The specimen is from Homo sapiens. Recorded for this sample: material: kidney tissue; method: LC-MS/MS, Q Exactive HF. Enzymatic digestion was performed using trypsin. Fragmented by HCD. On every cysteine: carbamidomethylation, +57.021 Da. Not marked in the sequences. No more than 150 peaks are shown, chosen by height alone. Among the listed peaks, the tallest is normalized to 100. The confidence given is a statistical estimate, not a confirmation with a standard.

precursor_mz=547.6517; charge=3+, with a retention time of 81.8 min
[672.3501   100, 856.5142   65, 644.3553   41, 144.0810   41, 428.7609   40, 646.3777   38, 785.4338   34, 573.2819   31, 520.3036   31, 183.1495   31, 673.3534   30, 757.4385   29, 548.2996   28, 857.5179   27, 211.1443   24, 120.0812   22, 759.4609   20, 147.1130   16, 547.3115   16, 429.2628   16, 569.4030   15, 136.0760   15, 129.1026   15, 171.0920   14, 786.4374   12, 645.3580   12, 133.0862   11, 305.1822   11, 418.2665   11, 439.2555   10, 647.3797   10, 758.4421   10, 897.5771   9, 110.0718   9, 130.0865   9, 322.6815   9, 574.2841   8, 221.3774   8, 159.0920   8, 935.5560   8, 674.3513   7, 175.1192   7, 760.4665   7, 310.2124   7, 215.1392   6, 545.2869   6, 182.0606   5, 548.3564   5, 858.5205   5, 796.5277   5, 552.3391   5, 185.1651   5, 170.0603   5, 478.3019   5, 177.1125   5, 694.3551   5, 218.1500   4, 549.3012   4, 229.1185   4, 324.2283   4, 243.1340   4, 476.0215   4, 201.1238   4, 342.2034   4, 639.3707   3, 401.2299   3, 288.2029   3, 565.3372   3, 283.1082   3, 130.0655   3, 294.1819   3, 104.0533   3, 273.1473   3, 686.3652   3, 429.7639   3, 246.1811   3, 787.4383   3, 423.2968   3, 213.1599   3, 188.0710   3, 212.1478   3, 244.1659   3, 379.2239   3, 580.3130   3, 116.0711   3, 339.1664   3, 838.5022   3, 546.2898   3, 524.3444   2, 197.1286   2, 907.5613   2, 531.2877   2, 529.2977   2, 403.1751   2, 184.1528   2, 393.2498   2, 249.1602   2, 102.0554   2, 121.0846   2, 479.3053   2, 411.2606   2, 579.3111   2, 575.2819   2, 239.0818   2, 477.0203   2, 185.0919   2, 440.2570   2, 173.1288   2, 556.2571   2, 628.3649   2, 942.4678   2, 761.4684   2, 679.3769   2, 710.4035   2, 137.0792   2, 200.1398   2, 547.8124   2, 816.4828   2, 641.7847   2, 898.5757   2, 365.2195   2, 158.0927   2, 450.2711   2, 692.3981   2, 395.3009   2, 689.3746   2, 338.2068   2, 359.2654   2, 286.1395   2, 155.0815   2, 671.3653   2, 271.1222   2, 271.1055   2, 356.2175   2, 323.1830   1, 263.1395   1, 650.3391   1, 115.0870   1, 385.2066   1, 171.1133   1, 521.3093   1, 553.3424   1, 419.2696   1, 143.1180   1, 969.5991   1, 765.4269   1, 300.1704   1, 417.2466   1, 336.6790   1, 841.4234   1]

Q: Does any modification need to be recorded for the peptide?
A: None.

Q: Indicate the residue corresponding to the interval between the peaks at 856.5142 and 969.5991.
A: Measured gap 113.0849 versus residue mass 113.0841: a match to leucine or isoleucine (L/I).

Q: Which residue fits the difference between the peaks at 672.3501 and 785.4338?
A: Taking the difference yields 113.0837, in agreement with leucine or isoleucine (L/I), residue mass 113.0841.

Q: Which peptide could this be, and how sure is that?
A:
1) MRDGLVIPLVELSAK [0.99]

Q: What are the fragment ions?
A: 147.11 (y1); 218.15 (y2); 305.18 (y3); 418.27 (y4); 646.38 (y6); 759.46 (y7); 856.51 (y8); 428.76 (y8++); 969.60 (y9); 403.18 (b3); 573.28 (b5); 672.35 (b6); 336.68 (b6++); 785.43 (b7); 129.10 (y1-H2O); 130.09 (y1-NH3); 200.14 (y2-H2O); 201.12 (y2-NH3); 529.30 (y5-H2O); 628.36 (y6-H2O); 838.50 (y8-H2O); 271.12 (b2-NH3); 556.26 (b5-NH3); 545.29 (a5); 644.36 (a6); 757.44 (a7); 143.12 (int. GL-CO); 171.11 (int. GL); 183.15 (int. IP-CO); 185.17 (int. LV-CO); 211.14 (int. IP); 213.16 (int. LV); 215.14 (int. EL-CO); 229.12 (int. VE); 243.13 (int. EL); 286.14 (int. DGL); 310.21 (int. VIP); 324.23 (int. IPL); 342.20 (int. LVE); 385.21 (int. DGLV); 423.30 (int. LVIP); 439.26 (int. PLVE); 552.34 (int. PLVEL); 639.37 (int. PLVELS); 102.06 (immonium E); 104.05 (immonium M); 184.15 (int. IP-CO M+1); 212.15 (int. IP M+1); 419.27 (y4 M+1); 429.26 (y8++ M+1); 429.76 (y8++ M+2); 440.26 (int. PLVE M+1); 546.29 (a5 M+1); 553.34 (int. PLVEL M+1); 574.28 (b5 M+1); 645.36 (a6 M+1); 647.38 (y6 M+1); 673.35 (b6 M+1); 674.35 (b6 M+2); 758.44 (a7 M+1); 760.47 (y7 M+1); 761.47 (y7 M+2); 786.44 (b7 M+1); 787.44 (b7 M+2); 857.52 (y8 M+1); 858.52 (y8 M+2)

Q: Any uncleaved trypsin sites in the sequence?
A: 1, namely after R2.

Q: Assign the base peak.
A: Identity of m/z 672.3501: b6 - the first 6 residues (MRDGLV), charge 1+.

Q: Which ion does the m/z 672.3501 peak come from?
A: mz=672.3501; ion=b6; description=the first 6 residues (MRDGLV), charge 1+

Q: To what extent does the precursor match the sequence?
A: theoretical_mz=547.6516; error=+0.1 ppm.